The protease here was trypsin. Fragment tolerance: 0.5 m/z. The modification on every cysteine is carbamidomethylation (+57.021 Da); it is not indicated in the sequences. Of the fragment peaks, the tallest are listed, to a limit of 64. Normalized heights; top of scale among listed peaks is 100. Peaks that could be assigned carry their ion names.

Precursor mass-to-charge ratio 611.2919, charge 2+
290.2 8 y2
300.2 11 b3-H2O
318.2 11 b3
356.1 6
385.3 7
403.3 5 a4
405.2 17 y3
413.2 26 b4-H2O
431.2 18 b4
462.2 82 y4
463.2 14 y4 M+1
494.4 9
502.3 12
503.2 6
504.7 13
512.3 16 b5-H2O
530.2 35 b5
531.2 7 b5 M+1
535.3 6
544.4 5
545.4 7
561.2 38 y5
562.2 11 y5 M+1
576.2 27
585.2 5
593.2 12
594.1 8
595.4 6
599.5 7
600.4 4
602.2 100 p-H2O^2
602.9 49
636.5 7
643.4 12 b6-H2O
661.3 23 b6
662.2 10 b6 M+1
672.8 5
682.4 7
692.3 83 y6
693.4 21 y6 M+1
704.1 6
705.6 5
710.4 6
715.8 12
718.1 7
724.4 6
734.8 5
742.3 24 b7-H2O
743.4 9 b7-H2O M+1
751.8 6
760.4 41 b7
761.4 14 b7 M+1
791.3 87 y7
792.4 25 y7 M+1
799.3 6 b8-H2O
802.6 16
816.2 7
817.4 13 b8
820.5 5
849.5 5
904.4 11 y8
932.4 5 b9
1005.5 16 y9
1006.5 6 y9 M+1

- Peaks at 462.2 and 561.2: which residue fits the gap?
  The difference is 99.0, which corresponds to valine (V), residue mass 99.1.

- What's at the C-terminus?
  Arginine, R.

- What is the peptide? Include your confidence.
  TDTIVMVGDDR - very strong, 99%

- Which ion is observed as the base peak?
  The peak at m/z 602.2 is assigned to p-H2O^2, which represents the whole peptide after loss of water.

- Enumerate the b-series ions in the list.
  b3, b4, b5, b6, b7, b8 and b9.

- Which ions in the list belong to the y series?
  y2, y3, y4, y5, y6, y7, y8 and y9.

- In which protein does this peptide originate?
  Flotillin-2 (CGI_10024320, K1QGA2), residues 406 to 416; number of other genes with the same peptide: 4.